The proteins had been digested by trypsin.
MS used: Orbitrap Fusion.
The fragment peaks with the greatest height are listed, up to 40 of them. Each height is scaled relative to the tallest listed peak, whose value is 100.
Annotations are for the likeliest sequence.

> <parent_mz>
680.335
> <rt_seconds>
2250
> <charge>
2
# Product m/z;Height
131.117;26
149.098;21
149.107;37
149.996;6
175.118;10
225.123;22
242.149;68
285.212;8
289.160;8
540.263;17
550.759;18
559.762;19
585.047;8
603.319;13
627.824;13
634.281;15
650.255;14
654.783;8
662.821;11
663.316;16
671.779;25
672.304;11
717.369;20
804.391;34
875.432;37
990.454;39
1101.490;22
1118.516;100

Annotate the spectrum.
| m/z | ion |
|---|---|
| 175.12 | y1 |
| 225.12 | b2-NH3 |
| 242.15 | b2 |
| 289.16 | y2 |
| 550.76 | y10-H2O²⁺ |
| 559.76 | y10²⁺ |
| 603.32 | y5 |
| 717.37 | y6 |
| 804.39 | y7 |
| 875.43 | y8 |
| 990.45 | y9 |
| 1101.49 | y10-NH3 |
| 1118.52 | y10 |

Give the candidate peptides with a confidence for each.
{"LQQDASNNSLNR": 0.99}

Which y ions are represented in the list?
y1, y2, y5, y6, y7, y8, y9 and y10.

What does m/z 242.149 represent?
mz=242.149; ion=b2; description=the first 2 residues (LQ), charge 1+